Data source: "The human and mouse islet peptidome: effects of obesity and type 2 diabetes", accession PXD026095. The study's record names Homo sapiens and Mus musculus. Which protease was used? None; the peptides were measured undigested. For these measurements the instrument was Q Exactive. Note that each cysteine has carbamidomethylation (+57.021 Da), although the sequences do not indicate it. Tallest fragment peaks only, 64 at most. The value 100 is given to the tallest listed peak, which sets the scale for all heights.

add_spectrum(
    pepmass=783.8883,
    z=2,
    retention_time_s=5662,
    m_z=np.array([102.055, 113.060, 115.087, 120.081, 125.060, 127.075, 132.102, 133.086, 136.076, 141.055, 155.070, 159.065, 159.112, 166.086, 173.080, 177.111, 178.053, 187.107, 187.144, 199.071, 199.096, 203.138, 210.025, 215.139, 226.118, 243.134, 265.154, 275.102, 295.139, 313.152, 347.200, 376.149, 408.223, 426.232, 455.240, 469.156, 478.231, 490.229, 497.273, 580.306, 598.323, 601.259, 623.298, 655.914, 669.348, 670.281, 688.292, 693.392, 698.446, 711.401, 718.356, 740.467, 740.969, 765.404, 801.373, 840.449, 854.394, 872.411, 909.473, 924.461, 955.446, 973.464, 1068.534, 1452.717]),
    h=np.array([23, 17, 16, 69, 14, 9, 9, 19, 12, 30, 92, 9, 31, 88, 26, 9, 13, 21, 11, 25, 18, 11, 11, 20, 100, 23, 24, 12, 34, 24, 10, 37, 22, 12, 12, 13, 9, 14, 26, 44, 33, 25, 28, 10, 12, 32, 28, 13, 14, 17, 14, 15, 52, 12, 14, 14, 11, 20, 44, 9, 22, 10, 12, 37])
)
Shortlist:
  [-17.0265]-QYTPQSLATLESVF: firm
PTMs: cyclisation to pyroglutamate on the N-terminus | Calculated monoisotopic mass: 1565.7613 Da | Precursor error: +0.5 ppm | Explained intensity: 38% | Bond coverage: 9 of 13 | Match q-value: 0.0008 | Order not shown by the fragments: Q1-Y2, P4-Q5, L10-S12
Marked peaks:
102.055 imm(E)
120.081 imm(F)
136.076 imm(Y)
166.086 y1
265.154 y2
275.102 b2
295.139 int PQS-H2O
313.152 int PQS
376.149 b3
426.232 int PQSL
490.229 int YTPQ
497.273 int PQSLA
598.323 int PQSLAT
601.259 b5
670.281 b6-H2O
688.292 b6
801.373 b7
854.394 b8-H2O
872.411 b8
955.446 b9-H2O
973.464 b9
1068.534 b10-H2O